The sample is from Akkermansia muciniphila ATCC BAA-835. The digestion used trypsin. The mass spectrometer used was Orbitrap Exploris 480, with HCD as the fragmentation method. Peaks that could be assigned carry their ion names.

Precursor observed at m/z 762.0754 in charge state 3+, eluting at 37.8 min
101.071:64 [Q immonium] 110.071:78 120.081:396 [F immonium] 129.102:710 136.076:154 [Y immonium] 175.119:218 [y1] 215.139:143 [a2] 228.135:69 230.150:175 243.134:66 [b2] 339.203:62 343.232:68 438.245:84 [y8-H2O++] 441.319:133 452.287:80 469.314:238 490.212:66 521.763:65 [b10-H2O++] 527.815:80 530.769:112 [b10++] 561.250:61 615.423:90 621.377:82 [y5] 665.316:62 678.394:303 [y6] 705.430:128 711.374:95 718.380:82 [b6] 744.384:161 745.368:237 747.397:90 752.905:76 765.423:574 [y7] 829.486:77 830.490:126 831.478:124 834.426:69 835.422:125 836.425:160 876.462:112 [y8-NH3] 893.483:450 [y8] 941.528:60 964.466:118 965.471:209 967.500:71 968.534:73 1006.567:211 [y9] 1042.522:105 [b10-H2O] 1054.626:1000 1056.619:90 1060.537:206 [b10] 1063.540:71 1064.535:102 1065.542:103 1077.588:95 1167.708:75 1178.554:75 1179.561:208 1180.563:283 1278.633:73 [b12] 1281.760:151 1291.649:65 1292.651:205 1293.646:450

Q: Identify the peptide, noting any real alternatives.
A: ELAEKFPSSAFALQSGGYLLR
Assignment confidence: fairly high
Probable second peptide in the scan: KLNLPAGVDITIRI, charge 2, m/z 761.97; its peaks: b4 469.314, y10 1054.626, y11 1167.708, y12 1281.760